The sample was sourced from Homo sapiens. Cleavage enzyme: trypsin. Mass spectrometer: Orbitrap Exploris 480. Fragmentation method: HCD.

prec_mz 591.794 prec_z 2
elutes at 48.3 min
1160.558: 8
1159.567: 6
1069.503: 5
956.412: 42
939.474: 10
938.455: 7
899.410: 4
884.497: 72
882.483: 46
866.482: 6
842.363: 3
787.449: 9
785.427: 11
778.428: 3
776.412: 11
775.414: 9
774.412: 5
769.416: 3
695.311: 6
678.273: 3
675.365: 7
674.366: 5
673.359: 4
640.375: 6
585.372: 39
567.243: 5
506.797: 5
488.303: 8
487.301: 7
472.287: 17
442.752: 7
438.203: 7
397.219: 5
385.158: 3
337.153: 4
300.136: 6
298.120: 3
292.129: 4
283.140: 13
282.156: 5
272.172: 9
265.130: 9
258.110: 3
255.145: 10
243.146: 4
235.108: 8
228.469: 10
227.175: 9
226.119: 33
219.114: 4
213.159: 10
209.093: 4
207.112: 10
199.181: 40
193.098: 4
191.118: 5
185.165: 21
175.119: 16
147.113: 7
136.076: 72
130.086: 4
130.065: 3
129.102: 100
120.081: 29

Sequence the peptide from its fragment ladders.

Neutral mass 1181.573 Da (precursor m/z 591.794, 2+).

Reading from the C-terminal end, the y series starts at water plus a proton (19.018):
y1 147.113: +128.095 = K
y3 337.153: +190.040 = maybe C + S; order not shown
y4 438.203: +101.050 = T
y5 567.243: +129.040 = E
y6 695.311: +128.068 = Q
y7 842.363: +147.052 = F
y(n) 956.412: +114.049 = maybe N, or G + G
y(n) 1069.503: +113.091 = L/I
From: last y ion; to: whole peptide (MH+); difference: 113.08 = L/I

So far the sequence reads LL[114.049]FQET[190.040]K, with masses in place of the unread parts. Read L as L or I.

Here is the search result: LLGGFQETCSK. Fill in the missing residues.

Gap 114.049 -> GG (114.043)
Gap 190.040 -> CS (190.041)
Whole peptide: calculated 1181.575 Da, measured 1181.573.

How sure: 99%
Fragment ions:
120.08  Imm-F
129.10  y1-H2O
130.09  y1-NH3
147.11  y1
199.18  a2
227.18  b2
337.15  y3
438.20  y4
567.24  y5
678.27  y6-NH3
695.31  y6
842.36  y7
899.41  y8
956.41  y9
1069.50  y10